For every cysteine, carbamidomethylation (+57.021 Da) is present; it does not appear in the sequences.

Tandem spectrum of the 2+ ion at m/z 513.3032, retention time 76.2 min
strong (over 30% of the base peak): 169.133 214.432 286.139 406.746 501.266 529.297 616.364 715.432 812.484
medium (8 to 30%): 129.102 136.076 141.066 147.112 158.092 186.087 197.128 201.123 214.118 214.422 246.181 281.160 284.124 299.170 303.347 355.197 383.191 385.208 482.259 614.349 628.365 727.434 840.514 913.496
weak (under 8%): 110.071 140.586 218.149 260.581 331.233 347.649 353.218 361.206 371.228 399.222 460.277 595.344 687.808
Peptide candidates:
  NALIIPEGAK (confident, 99%)
Chemical formula: C46H80N12O14; Calculated monoisotopic mass: 1024.5917 Da; Error: +0.1 ppm; Explained intensity: 26%; Bonds covered: 6 of 9; Measured neutral mass: 1024.592 Da
Peaks accounted for:
* 129.102 = y1-H2O
* 147.112 = y1
* 158.092 = a2
* 186.087 = b2
* 201.123 = y2-NH3
* 218.149 = y2
* 281.160 = b3-H2O
* 284.124 = int(PEG)
* 299.170 = b3
* 501.266 = y5
* 614.349 = y6
* 727.434 = y7
* 840.514 = y8

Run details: The specimen is from Nautilia sp. PV-1. Sample details: strain: PV-1; material: cells; genome: NZ_CP026530. Cleavage enzyme: trypsin. Spectra were acquired on Q Exactive HF.